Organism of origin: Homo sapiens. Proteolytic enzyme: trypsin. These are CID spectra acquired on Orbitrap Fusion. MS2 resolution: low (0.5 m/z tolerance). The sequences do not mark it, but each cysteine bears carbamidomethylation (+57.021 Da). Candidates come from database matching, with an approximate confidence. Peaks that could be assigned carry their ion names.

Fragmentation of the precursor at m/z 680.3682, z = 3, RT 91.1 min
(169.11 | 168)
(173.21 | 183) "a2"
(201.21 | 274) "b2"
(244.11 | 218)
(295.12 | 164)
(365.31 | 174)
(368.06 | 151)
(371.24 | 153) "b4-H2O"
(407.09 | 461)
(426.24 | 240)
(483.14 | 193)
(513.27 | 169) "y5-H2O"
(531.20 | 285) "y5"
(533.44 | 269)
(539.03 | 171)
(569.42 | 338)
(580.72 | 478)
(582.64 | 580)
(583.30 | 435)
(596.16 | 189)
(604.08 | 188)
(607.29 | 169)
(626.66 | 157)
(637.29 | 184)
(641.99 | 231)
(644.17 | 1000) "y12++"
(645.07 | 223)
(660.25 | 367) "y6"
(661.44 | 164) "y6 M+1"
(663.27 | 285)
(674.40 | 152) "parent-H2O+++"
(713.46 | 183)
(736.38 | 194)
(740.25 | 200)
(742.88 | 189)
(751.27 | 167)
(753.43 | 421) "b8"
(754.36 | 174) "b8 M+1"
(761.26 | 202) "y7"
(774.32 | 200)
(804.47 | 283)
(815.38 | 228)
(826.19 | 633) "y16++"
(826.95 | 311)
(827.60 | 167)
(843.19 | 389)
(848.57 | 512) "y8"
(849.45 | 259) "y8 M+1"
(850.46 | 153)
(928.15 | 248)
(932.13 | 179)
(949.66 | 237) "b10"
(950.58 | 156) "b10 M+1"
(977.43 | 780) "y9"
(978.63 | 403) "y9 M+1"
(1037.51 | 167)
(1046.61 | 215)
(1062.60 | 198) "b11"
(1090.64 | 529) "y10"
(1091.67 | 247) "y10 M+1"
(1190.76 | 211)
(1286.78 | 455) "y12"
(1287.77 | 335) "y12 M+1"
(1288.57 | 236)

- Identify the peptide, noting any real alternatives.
  TVSTPAPVPVIESTEAIEAK
ID confidence: almost certain

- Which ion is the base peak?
  That peak, m/z 644.17, is y12++: the last 12 residues (PVIESTEAIEAK), charge 2+.

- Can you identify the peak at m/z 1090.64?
  That peak, m/z 1090.64, is y10: the last 10 residues (IESTEAIEAK), charge 1+.

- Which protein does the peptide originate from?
  Nucleoprotein TPR (TPR, P12270), residues 650 to 669.

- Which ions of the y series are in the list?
  y5, y6, y7, y8, y9, y10, y12 and y16.